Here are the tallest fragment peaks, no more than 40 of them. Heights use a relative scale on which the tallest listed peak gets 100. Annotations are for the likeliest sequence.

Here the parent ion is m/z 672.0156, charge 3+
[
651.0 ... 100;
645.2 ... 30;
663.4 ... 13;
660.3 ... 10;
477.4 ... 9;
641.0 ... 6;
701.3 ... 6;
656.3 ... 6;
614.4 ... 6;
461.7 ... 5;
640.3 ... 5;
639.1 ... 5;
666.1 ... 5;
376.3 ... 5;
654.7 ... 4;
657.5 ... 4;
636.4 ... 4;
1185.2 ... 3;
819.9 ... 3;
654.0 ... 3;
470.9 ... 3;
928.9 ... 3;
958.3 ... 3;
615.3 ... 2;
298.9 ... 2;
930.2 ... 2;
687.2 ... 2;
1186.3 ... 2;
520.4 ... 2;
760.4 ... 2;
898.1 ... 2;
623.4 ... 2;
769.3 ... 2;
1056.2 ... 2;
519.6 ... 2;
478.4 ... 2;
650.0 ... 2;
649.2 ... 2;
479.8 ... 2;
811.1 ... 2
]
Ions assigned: 376.3 is y1 | 477.4 is y2 | 614.4 is y3 | 701.3 is y4 | 958.3 is y6 | 819.9 is b12++ | 651.0 is b3-NH3 | 760.4 is b11-H2O++ | 640.3 is a3 | 478.4 is y2 iso1 | 615.3 is y3 iso1
Candidate sequences:
- [TMT6plex]-YM[Oxidation]QSTTVEQSHTK[TMT6plex] (prob. 99%)
Formula: C80[13C]8H142N20[15N]2O29S | Theoretical neutral mass: 2013.0243 Da | Mass error: +0.3 ppm | Share of listed intensity explained: 52% | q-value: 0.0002 | Protein match: Semaphorin-4D (SEMA4D, Q92854) | Neutral mass: 2013.025 Da

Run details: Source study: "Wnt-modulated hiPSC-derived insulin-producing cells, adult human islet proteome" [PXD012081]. Derived from Homo sapiens. Experimental condition: run type: fraction series; material: hiPSC-derived pancreatic endocrine cells and adult pancreatic islets (mixed in TMT pool); extract: basic pH reversed-phase peptide fraction. Proteolysis was carried out with trypsin. Peptides were fragmented with CID and the spectra were recorded on Orbitrap Fusion. Fragment tolerance: 0.5 m/z.